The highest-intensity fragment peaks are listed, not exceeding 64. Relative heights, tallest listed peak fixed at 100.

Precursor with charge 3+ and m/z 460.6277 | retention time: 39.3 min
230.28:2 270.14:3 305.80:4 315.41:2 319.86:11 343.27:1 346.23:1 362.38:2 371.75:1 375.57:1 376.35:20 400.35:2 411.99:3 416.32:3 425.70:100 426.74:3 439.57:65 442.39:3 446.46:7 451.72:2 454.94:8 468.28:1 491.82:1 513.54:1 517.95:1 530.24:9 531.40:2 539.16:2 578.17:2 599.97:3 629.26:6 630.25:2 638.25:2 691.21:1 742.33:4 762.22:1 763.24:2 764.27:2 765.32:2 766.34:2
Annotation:
* 376.35 = y1 +K[TMT6plex]
* 539.16 = y2 +Y
* 270.14 = y2^2+
* 638.25 = y3 +V
* 319.86 = y3^2+
* 425.70 = y5^2+ +LV
* 530.24 = b4
* 742.33 = b6 +LV
* 454.94 = precursor-18^3+
* 531.40 = b4 13C
ID: [TMT6plex]-AGATLVVYK[TMT6plex]
Confidence: 70%
Other possibilities: something unlisted, probability 30%
Neutral mass: 1378.861 Da

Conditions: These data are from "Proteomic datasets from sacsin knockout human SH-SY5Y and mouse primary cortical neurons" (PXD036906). Sample: Mus musculus. The peptides come from proteins digested with trypsin. Fragmented by CID. Fragment tolerance: 0.5 m/z.